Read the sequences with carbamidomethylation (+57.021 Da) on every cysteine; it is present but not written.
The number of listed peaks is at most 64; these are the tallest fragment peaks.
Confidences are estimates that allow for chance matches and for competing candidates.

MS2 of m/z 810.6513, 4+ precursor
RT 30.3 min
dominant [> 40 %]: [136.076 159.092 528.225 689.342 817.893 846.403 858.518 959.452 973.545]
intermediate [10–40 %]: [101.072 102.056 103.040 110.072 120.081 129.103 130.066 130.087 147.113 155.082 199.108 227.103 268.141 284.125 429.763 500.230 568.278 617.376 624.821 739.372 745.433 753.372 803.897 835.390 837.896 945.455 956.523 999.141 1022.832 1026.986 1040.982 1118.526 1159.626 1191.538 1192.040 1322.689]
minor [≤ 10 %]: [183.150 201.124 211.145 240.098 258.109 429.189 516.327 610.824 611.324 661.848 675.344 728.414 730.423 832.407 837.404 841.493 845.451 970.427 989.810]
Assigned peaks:
| m/z | ion |
|---|---|
| 147.113 | y1 +K |
| 516.327 | y4 +RNV |
| 617.376 | y5 +T |
| 745.433 | y6 +Q |
| 858.518 | y7 +L |
| 429.763 | y7(2+) |
| 973.545 | y8 +D |
| 1159.626 | y9 +W |
| 1322.689 | y10 +Y |
| 661.848 | y10(2+) |
| 268.141 | b2 +[-17.0265]-QR |
| 528.225 | b4 +ME |
| 568.278 | b9(2+) |
| 624.821 | b10(2+) +I |
| 689.342 | b11(2+) +E |
| 753.372 | b12(2+) +Q |
| 817.893 | b13(2+) +E |
| 846.403 | b14(2+) +G |
| 959.452 | b16(2+) +PE |
| 1040.982 | b17(2+) +Y |
| 1191.538 | b19(2+) +WD |
| 129.103 | y1-H2O |
| 130.087 | y1-NH3 |
| 841.493 | y7-NH3 |
| 956.523 | y8-NH3 |
| 835.390 | b7-NH3 |
| 1118.526 | b9-NH3 |
| 837.404 | b14-H2O(2+) |
| 837.896 | b14-NH3(2+) |
| 500.230 | a4 |
| 155.082 | internal GP |
| 199.108 | internal EP-CO |
| 227.103 | internal EP |
| 240.098 | internal EQ-H2O |
| 258.109 | internal EQ |
| 284.125 | internal EGP |
| 101.072 | imm. Q |
| 102.056 | imm. E |
| 136.076 | imm. Y |
| 159.092 | imm. W |
| 1192.040 | b19(2+)+i |
Shortlist:
1. [-17.0265]-QRMEPRAPWIEQEGPEYWDLQTRNVK, probability 0.99
Modified residues: cyclisation to pyroglutamate on the N-terminus
Molecular formula: C144H215N41O43S
Calculated mass: 3238.5618 Da
Matched intensity: 80%
Bonds covered: 16 of 25
Neutral mass: 3238.576 Da
Order taken from the database: Q1-R2, M3-E4, P5-W9, P15-E16, R23-V25

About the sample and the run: The sample comes from Homo sapiens. Sample conditions: strain: EBV-transformed B-lymphoblastoid cell line; material: cells; medium: RPMI with 10% fetal calf serum; extract: HLA-DQ bound peptides, anti-DQ affinity purification and acid elution; method: nano-LC C18, Q Exactive data-dependent acquisition, positive mode. Fragmentation used: HCD.